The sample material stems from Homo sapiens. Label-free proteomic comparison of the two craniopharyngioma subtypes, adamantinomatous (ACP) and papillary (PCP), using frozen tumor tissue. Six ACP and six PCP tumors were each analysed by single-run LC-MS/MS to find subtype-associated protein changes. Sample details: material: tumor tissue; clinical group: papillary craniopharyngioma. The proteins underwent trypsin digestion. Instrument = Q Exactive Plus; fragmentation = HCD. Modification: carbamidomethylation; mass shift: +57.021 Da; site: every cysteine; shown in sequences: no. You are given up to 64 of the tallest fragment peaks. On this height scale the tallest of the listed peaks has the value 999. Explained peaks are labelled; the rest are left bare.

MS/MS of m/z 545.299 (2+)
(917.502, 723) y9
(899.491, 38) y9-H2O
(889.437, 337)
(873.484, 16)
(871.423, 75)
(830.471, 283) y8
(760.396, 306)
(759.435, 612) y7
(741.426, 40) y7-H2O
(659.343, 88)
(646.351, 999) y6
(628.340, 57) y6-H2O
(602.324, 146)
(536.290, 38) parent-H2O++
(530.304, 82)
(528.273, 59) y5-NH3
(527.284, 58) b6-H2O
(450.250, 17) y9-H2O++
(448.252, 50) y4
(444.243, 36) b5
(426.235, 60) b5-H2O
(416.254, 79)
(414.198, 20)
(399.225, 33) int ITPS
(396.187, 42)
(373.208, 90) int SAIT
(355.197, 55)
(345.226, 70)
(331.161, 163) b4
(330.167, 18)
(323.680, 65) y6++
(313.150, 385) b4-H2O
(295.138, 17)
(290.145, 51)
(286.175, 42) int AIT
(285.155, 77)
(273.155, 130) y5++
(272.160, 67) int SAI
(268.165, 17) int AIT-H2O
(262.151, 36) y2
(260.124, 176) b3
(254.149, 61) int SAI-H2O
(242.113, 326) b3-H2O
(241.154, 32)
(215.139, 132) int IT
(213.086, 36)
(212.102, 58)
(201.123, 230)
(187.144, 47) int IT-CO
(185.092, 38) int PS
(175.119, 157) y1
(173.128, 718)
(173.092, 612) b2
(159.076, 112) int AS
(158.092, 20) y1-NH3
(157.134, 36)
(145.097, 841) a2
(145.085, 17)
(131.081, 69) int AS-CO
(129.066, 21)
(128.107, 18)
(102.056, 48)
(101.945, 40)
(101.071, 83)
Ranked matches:
1. TASAITPSVSR 0.99
PTMs: none
Molecular formula: C45H80N14O17
Theoretical neutral mass: 1088.5826 Da
Matched intensity: 70%
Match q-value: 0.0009
Protein match: Keratin, type II cytoskeletal 5 (KRT5, P13647)
Position in protein: 19-29
Taxon: Homo sapiens